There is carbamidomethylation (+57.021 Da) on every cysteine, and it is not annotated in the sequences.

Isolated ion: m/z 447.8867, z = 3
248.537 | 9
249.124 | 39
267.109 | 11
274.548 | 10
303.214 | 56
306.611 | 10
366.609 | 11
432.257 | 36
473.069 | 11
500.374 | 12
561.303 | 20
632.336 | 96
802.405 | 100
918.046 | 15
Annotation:
303.214	y2
432.257	y3
561.303	y4
632.336	y5
802.405	y7-CH4SO
Candidate: AKFESM[+15.9949]AEEKR - 90%
Formula: C56H92N16O20S; Theoretical neutral mass: 1340.6395 Da; Explained intensity: 70%; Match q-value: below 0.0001; From protein: Hematopoietic lineage cell-specific protein (HCLS1, P14317); Location: 240-250; Measured neutral mass: 1340.638 Da

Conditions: Organism: Homo sapiens. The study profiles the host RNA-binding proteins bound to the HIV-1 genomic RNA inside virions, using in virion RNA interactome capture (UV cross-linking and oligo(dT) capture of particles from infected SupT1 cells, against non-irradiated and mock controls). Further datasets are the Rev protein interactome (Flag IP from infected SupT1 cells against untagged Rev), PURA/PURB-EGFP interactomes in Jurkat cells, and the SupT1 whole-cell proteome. Experimental condition: strain: SupT1; material: Flag immunoprecipitate from cell lysate. Enzyme used for proteolysis: trypsin. Instrument: Q Exactive. Fragment m/z values are singly charged equivalents where a charge could be assigned, and as recorded otherwise.